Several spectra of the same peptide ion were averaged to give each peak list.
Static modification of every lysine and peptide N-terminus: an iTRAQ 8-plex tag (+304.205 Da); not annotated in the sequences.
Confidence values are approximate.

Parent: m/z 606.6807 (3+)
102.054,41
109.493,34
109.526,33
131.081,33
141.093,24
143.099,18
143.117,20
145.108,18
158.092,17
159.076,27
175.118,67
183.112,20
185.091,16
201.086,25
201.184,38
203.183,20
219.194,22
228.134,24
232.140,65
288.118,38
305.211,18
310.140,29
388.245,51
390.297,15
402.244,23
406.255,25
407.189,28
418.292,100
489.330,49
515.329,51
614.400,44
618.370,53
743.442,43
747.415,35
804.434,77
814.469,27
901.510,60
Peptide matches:
  LAEEGISAEVINLR - 99%
Molecular formula: C72[13C]7H136N21[15N]O26 | Calculated mass: 1817.0201 Da | Matched intensity: 65% | Species: Arabidopsis thaliana | Residues whose order the peaks leave open: N12-L13
Fragment matches: 418.292 b(1), 804.434 b(5), 175.118 y(1), 901.510 y(8), 618.370 b(3), 515.329 y(4), 489.330 b(2), 614.400 y(5), 743.442 y(6), 102.054 immonium E, 288.118 int(SAE), 747.415 b(4), 131.081 int(SA-CO), 159.076 int(SA), 814.469 y(7), 201.086 int(AE), 228.134 int(IN), 402.244 y(3), 305.211 whole tag, 158.092 y(1)-NH3, 390.297 a(1)

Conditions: Material from Arabidopsis thaliana was analysed. Fragmentation was carried out by HCD.